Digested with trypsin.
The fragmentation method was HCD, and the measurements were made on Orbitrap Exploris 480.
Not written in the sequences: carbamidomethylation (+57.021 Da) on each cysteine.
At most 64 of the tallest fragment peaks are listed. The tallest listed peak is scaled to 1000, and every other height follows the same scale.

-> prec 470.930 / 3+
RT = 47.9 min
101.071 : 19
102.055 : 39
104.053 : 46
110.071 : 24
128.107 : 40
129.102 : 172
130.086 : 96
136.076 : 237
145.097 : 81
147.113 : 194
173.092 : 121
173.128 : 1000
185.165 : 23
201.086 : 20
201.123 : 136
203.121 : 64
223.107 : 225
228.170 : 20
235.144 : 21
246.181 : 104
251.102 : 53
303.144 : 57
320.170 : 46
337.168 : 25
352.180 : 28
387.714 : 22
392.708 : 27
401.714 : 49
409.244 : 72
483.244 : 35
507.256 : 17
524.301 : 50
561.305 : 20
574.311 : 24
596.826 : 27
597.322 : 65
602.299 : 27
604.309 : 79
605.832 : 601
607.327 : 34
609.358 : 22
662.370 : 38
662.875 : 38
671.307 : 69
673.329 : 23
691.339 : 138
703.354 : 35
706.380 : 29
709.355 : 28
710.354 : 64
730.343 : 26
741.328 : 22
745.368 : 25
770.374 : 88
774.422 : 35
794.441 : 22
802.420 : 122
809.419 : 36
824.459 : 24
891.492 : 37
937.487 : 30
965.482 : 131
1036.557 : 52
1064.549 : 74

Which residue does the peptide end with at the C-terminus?
The residue is lysine (K).

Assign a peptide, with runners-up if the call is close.
SLYRPGQTVYVK
Estimated probability: 99%

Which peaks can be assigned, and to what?
101.07 = immonium Q; 129.10 = y1-H2O; 130.09 = y1-NH3; 136.08 = immonium Y; 147.11 = y1; 173.13 = a2; 201.12 = b2; 228.17 = y2-H2O; 246.18 = y2; 320.17 = internal YR; 392.71 = b7-H2O 2+; 401.71 = b7 2+; 409.24 = y3; 524.30 = y9 2+; 596.83 = y10-H2O 2+; 597.32 = y10-NH3 2+; 605.83 = y10 2+; 609.36 = y5; 662.37 = y11 2+; 662.88 = y11 2+ isotope; 774.42 = a7; 794.44 = y7; 802.42 = b7; 891.49 = y8

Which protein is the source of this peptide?
Alpha-2-macroglobulin (KHY35_03825, A0A943DUC4, Bacteroides thetaiotaomicron), residues 552 to 563 (not unique: other genes encoding it, 31).